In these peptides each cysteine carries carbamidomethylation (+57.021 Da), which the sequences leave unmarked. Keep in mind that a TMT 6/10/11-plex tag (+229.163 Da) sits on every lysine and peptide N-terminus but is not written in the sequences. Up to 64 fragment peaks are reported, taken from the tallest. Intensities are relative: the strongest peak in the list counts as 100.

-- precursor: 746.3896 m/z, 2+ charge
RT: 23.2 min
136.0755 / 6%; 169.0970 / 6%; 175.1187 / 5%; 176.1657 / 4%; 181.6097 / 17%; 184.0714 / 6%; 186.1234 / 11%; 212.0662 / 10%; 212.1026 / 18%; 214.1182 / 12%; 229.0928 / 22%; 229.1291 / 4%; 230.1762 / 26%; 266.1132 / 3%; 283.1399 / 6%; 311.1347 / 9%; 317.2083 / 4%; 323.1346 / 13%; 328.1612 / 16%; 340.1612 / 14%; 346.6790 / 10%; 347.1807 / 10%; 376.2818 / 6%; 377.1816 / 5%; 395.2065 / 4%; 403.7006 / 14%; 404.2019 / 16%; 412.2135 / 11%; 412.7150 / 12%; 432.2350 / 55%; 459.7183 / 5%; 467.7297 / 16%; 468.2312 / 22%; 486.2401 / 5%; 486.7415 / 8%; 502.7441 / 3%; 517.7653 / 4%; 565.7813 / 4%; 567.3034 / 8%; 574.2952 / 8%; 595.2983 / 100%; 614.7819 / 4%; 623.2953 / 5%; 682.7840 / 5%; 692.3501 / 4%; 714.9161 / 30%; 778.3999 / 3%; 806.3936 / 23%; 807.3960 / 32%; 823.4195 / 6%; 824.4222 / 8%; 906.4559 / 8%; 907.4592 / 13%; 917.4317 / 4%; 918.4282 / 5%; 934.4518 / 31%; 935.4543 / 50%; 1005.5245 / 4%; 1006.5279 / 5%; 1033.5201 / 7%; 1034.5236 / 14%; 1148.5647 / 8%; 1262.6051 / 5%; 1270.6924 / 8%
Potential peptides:
1. SDYPNQVNNVL [99%]
Modified residues: only the fixed ones | Calculated monoisotopic mass: 1490.7568 Da | Precursor error: +5.2 ppm | Share of listed intensity explained: 36% | Backbone bonds with an ion: 7 of 10 | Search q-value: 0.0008 | Specificity: one end was not made by the enzyme | Order not shown by the fragments: N8-L11
Peak annotations:
| m/z | ion |
|---|---|
| 317.2083 | b1 |
| 432.2350 | b2 |
| 595.2983 | b3 |
| 692.3501 | b4 |
| 806.3936 | b5 |
| 934.4518 | b6 |
| 1033.5201 | b7 |
| 917.4317 | b6-NH3 |
| 567.3034 | a3 |
| 778.3999 | a5 |
| 906.4559 | a6 |
| 1005.5245 | a7 |
| 328.1612 | internal VNN |
| 340.1612 | internal PNQ |
| 136.0755 | imm(Y) |
| 918.4282 | b6-NH3 isotope |

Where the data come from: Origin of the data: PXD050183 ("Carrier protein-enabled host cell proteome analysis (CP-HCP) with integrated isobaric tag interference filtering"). The biological source of the sample is Escherichia coli. Conditions of this sample: strain: DH5-alpha; material: cell lysate digest; medium: LB broth. Cleaved with trypsin. Mass spectrometer Orbitrap Fusion, fragmentation HCD.